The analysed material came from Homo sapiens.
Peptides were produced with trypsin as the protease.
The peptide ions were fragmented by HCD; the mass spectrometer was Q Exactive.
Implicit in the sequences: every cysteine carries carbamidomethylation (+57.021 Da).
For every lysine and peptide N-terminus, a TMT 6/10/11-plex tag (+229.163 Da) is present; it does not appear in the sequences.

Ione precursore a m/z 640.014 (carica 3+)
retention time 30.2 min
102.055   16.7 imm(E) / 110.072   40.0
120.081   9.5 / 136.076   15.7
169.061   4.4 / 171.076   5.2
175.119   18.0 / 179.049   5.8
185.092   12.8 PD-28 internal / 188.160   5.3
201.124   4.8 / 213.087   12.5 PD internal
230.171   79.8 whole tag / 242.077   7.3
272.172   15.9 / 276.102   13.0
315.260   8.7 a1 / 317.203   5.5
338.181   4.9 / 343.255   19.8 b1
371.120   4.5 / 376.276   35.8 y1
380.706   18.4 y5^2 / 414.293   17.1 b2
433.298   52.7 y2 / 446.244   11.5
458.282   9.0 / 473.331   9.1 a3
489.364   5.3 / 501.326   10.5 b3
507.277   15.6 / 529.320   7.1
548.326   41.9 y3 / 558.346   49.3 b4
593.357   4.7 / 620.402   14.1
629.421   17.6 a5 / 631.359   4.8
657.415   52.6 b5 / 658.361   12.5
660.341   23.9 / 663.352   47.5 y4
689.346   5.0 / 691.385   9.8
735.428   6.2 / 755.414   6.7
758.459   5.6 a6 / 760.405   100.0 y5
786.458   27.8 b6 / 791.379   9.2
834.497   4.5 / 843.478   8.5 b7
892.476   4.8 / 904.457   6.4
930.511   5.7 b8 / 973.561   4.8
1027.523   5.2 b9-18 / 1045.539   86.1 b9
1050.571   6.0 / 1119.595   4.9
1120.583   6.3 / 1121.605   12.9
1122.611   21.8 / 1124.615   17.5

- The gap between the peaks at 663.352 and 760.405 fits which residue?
  The step is 97.053; proline (P) has residue mass 97.053 and matches it.

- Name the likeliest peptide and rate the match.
  LASGVEGSDIPDDGK
Match probability: 99%
Likely interfering peptide: SEVDMLK, 2+, precursor 640.37. Ions: b2 446.244, y2 489.364, y3 620.402, b4 660.341, y4 735.428, b5 791.379, y5 834.497